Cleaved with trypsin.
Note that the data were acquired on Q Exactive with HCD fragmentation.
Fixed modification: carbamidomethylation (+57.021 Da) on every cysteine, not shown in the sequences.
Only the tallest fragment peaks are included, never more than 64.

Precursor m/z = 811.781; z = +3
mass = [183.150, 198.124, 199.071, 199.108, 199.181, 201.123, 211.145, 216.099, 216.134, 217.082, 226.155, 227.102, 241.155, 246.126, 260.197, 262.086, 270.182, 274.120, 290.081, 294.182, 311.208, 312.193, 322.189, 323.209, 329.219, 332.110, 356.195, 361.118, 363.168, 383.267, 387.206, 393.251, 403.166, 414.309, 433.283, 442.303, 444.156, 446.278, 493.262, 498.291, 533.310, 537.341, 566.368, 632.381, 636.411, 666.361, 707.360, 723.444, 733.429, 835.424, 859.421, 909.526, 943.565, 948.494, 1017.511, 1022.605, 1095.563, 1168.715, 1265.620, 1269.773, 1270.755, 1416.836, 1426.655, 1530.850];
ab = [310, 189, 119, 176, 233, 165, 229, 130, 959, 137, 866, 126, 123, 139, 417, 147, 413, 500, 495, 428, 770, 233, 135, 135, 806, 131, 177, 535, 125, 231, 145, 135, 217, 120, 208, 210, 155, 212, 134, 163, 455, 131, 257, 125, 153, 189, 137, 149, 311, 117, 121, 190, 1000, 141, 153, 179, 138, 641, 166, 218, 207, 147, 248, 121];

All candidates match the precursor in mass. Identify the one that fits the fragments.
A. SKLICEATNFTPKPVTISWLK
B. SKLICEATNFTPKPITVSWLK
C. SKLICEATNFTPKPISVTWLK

The answer is SKLICEATNFTPKPITVSWLK, option B. Matches among the b and y ions: 13 for A, 15 for B and 13 for C.

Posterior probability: 0.99
Interpreted peaks:
- 260.20: y_2
- 446.28: y_3
- 533.31: y_4
- 632.38: y_5
- 733.43: y_6
- 943.57: y_8
- 1168.72: y_10
- 1269.77: y_11
- 1416.84: y_12
- 1530.85: y_13
- 216.13: b_2
- 329.22: b_3
- 442.30: b_4
- 1017.51: b_9
- 1265.62: b_11
- 198.12: b_2-H2O
- 199.11: b_2-NH3
- 311.21: b_3-H2O
- 312.19: b_3-NH3
- 414.31: a_4
- 183.15: internal PI-CO
- 201.12: internal TV
- 211.15: internal PI
- 216.10: internal TN
- 226.16: internal PK
- 246.13: internal SW-CO
- 262.09: internal CE-CO
- 274.12: internal SW
- 290.08: internal CE
- 323.21: internal PKP
- 361.12: internal CEA
- 363.17: internal TNF
- 387.21: internal LIC
- 403.17: internal ICE
- 498.29: internal PITVS
- 537.34: internal PKPIT
- 636.41: internal PKPITV